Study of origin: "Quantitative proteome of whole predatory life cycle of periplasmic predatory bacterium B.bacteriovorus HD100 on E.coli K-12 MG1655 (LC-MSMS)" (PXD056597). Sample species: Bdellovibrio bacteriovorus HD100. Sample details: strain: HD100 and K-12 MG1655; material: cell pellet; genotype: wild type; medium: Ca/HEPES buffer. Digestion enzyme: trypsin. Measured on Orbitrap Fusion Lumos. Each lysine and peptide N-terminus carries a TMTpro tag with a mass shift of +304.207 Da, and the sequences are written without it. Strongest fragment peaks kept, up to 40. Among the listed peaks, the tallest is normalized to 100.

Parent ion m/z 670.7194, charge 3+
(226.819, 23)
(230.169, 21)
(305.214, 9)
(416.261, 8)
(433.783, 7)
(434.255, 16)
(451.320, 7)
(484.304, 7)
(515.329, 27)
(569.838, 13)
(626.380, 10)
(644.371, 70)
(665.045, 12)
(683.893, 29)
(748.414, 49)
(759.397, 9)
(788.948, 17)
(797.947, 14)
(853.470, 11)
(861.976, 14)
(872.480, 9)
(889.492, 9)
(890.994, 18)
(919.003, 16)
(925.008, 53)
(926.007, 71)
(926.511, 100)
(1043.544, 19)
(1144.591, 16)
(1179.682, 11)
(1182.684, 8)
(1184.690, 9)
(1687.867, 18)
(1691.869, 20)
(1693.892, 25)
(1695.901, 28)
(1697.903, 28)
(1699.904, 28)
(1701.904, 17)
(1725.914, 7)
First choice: EKTGNLDEVQIR
Estimated confidence: very strong
Precursor mass error: -1.9 ppm
Intensity explained: 41%
Bonds covered: 9 of 11
Protein match: S1 motif domain-containing protein (Bd0954, Q6MPA5)
Species: Bdellovibrio bacteriovorus
Precursor neutral mass: 2009.136 Da
Fragment ions: 416.26: y(3), 515.33: y(4), 644.37: y(5), 759.40: y(6), 872.48: y(7), 1043.54: y(9), 1144.59: y(10), 788.95: y(11)^2+, 434.26: b(1), 433.78: b(2)^2+, 484.30: b(3)^2+, 569.84: b(5)^2+, 626.38: b(6)^2+, 683.89: b(7)^2+, 748.41: b(8)^2+, 797.95: b(9)^2+, 861.98: b(10)^2+, 853.47: b(10)-NH3^2+, 665.05: p-NH3^3+, 305.21: whole tag